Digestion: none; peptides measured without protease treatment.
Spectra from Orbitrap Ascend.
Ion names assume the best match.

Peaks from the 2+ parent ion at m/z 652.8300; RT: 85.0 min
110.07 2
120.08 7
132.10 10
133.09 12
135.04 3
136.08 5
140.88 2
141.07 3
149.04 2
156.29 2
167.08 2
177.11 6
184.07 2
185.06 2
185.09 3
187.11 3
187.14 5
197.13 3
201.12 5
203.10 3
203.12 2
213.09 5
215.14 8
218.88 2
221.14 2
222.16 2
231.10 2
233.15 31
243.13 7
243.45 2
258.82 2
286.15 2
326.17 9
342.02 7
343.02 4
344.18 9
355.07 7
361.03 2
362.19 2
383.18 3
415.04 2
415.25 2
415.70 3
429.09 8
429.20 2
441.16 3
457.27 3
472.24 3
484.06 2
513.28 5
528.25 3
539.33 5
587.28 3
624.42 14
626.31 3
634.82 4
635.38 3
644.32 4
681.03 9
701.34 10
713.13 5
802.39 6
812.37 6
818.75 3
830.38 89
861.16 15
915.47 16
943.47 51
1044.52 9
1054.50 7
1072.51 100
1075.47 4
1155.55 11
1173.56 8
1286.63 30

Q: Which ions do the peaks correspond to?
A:
y1 132.10
y2 233.15
y3 362.19
b2 286.15
b4 513.28
b5 644.32
b6 701.34
b7 830.38
b7²⁺ 415.70
b8 943.47
b8²⁺ 472.24
b9 1072.51
b10 1173.56
b10²⁺ 587.28
y2-H2O 215.14
y3-H2O 344.18
y4-H2O 457.27
b5-H2O 626.31
b7-H2O 812.37
b9-H2O 1054.50
b9-NH3²⁺ 528.25
b10-H2O 1155.55
a7 802.39
a8 915.47
a9 1044.52
int. ET-CO 203.10
int. ET-H2O 213.09
int. ET 231.10
int. EI 243.13
int. GEIE 429.20

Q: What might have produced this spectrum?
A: ERLNMGEIETL (99%)